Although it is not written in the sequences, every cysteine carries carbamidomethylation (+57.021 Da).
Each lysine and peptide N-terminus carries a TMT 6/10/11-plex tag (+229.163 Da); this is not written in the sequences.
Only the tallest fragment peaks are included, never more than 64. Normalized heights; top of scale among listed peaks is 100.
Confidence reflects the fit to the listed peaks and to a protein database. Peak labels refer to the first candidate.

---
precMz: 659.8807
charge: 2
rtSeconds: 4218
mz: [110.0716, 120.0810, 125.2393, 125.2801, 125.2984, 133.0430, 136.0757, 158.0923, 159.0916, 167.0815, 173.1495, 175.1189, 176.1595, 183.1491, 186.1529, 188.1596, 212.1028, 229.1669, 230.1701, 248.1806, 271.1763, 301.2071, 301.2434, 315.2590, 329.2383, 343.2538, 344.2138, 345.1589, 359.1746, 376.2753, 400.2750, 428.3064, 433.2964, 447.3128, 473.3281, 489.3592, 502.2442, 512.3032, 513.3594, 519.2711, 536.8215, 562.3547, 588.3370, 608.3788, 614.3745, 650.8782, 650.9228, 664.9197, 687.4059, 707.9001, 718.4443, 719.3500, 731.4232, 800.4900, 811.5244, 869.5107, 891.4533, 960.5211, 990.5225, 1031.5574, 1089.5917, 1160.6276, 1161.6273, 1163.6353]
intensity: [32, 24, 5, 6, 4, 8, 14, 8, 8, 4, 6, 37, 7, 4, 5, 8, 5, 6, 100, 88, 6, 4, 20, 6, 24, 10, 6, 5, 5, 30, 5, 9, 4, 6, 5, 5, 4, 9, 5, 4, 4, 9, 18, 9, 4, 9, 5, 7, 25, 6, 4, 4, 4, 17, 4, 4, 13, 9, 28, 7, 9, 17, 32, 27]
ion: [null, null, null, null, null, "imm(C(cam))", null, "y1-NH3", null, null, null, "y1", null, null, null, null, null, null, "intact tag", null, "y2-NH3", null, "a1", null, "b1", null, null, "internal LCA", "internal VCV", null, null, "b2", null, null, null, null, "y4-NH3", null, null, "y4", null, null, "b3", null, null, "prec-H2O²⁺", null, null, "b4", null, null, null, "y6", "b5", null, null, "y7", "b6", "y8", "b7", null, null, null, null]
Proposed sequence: VVCVLCALR, 99%
Modified residues: only the fixed ones; Elemental formula: C54[13C]4H104N15[15N]O14S2; Theoretical neutral mass: 1317.7464 Da; Bond coverage: 8 of 8; Protein match: Tripartite motif containing 44 (trim44, A0A8C5BE05); Location: 254-262; Neutral mass: 1317.747 Da

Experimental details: The biological material was derived from Gadus morhua. Recorded for this sample: material: liver. Cleavage enzyme: trypsin. MS instrument: Q Exactive | fragmentation: HCD.